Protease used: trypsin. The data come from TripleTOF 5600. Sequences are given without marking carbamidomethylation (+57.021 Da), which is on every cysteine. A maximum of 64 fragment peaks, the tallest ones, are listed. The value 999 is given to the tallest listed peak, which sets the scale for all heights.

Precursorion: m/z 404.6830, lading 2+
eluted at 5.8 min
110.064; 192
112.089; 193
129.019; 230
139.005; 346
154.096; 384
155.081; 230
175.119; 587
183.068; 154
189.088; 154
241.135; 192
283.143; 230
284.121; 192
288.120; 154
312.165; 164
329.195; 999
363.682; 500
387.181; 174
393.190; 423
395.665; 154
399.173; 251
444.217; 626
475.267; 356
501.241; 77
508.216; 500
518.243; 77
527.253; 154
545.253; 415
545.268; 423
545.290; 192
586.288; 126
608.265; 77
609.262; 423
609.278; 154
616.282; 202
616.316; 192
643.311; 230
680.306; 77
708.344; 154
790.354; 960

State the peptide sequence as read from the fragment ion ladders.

At charge 2+, a precursor m/z of 404.6830 gives a neutral mass of 807.351 Da.

Starting from water plus a proton (19.018), the y series reads from the C-terminus:
y1 175.119: +156.101 = R
y3 393.190: +218.071 = a gap consistent with A + M(+15.99), or M + S
y4 508.216: +115.026 = D
y5 609.262: +101.046 = T
y6 680.306: +71.044 = A
From the final y ion to the full peptide (MH+): 128.05 = Q

So far the sequence reads QATD(218.071 Da)R, with masses in place of the unread parts.

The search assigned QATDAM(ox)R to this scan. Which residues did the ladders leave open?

218.071: AM(ox), 218.073 by calculation
Its calculated mass is 807.355 Da, and the precursor gives 807.351.

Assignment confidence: confident
Annotation:
imm R-17	112.09
y1	175.12
b3-18	283.14
b3-17	284.12
int ATD	288.12
y3-64	329.20
y3	393.19
y4-64	444.22
y4	508.22
y5-64	545.27
y5	609.26
y6	680.31